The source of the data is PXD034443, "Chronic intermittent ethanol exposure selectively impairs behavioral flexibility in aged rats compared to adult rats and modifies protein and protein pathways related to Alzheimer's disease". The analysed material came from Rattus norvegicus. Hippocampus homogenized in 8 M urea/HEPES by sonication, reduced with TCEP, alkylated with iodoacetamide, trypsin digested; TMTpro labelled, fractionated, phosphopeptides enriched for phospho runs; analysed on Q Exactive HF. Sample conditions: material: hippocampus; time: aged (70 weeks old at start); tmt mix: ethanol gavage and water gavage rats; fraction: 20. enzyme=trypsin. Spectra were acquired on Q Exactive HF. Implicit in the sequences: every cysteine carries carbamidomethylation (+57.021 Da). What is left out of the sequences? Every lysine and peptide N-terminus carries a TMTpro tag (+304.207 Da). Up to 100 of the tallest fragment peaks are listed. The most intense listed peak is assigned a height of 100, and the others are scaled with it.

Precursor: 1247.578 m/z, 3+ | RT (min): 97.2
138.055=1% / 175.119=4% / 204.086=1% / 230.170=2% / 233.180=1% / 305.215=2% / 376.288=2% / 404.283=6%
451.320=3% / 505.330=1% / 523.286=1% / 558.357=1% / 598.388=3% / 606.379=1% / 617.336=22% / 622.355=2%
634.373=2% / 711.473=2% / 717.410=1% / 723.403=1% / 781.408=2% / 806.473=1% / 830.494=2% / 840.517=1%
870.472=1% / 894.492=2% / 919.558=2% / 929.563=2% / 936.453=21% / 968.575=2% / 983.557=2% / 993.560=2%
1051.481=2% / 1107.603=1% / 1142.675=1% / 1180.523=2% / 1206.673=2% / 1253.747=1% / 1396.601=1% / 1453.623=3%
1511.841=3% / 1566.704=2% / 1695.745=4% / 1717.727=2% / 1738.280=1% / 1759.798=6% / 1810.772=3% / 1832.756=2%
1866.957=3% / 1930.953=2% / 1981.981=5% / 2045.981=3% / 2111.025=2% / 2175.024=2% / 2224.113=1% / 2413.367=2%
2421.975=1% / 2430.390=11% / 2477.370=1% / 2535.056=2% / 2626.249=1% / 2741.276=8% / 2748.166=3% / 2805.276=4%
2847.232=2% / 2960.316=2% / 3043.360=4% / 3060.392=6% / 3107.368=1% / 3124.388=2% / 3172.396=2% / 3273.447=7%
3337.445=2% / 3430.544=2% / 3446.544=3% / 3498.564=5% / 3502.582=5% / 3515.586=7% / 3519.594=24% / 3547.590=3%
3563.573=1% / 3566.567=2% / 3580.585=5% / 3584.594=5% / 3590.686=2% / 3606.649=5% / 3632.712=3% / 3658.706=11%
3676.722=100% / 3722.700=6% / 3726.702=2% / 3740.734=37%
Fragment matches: y1 = 175.119, whole tag = 305.215, a1 = 376.288, b1 = 404.283, b2 = 505.330, a3 = 606.379, y7 = 617.336, b3 = 634.373, b4-CH4SO = 717.410, b4 = 781.408, b5-CH4SO = 830.494, b5 = 894.492, b6-CH4SO = 929.563, y10 = 936.453, b6 = 993.560, y11 = 1051.481, b7 = 1107.603, b8-CH4SO = 1142.675, y12 = 1180.523, b8 = 1206.673, y14 = 1396.601, y15 = 1453.623, y16 = 1566.704, y17 = 1695.745, y18 = 1810.772, b14-CH4SO = 1866.957, b14 = 1930.953, b15-CH4SO = 1981.981, b15 = 2045.981, b16-CH4SO = 2111.025, b16 = 2175.024, b17-CH4SO = 2224.113, y23 = 2421.975, y24 = 2535.056, b21-CH4SO = 2626.249, b22-CH4SO = 2741.276, y26 = 2748.166, b22 = 2805.276, y27 = 2847.232, y28 = 2960.316, y29-CH4SO = 3043.360, b25-CH4SO = 3060.392, y29 = 3107.368, b25 = 3124.388, y30-CH4SO = 3172.396, y31-CH4SO = 3273.447, y31 = 3337.445, prec = 3740.734
Candidate: VTEM(ox)LVNVLNICSDDELGSEEDGFDGATAAAR with a sodium ion in place of a proton (+21.982 Da) (unlocalised) (confidence 0.90)
Source protein: Protein phosphatase 3 catalytic subunit alpha (Ppp3ca, P63329) | Location: 361-392 | Organism: Rattus norvegicus | Measured neutral mass: 3739.712 Da